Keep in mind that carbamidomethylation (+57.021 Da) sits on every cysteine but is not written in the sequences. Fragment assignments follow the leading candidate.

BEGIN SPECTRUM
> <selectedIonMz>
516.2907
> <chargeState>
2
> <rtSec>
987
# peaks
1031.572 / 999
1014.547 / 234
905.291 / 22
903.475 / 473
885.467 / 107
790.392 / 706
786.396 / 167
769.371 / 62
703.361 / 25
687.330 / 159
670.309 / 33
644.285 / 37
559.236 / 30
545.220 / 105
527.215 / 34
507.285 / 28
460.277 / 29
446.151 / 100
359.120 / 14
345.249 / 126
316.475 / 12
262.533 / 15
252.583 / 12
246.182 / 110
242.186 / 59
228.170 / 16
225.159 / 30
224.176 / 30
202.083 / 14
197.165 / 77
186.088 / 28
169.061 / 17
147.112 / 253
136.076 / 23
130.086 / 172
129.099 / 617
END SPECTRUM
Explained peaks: y1 (147.11), y2 (246.18), y3 (345.25), y4 (460.28), y6 (703.36), y7 (790.39), y8 (903.48), b2 (242.19), b6 (687.33), b7 (786.40), b8 (885.47), y1-17 (130.09), y2-18 (228.17), b2-18 (224.18), b2-17 (225.16), b6-17 (670.31), b7-17 (769.37), precursor-18^2 (507.29), precursor (1031.57), int SN (202.08), int NED (359.12), int SNED (446.15)
Possible identities:
- KLSNEDVVK	near certain
Formula: C44H78N12O16; Calculated mass: 1030.5659 Da; Mass error: +0.9 ppm; Share of listed intensity explained: 75%; Backbone bonds with an ion: 7 of 8; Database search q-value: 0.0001; Taxon: Plasmodium falciparum

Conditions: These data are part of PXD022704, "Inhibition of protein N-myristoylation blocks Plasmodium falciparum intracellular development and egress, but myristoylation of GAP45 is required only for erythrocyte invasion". Material from Plasmodium falciparum 3D7 was analysed. Saponin-lysed parasites; YnMyr-labelled proteins clicked to AzTB biotin, neutravidin-enriched, reduced, alkylated, on-bead trypsin digested, StageTip desalted; nanoLC C18 50 cm, Q Exactive DDA HCD, label-free quantification. The sample: strain: 3D7; material: schizont-stage parasites (saponin-lysed infected erythrocytes); treatment: vehicle (DMSO); time: 11 hours labelling, 34 to 45 hours post-invasion; medium: RPMI 1640 with Albumax II; extract: YnMyr-labelled proteins, neutravidin enriched. Protease for the digest: trypsin. Instrument for these spectra: Q Exactive.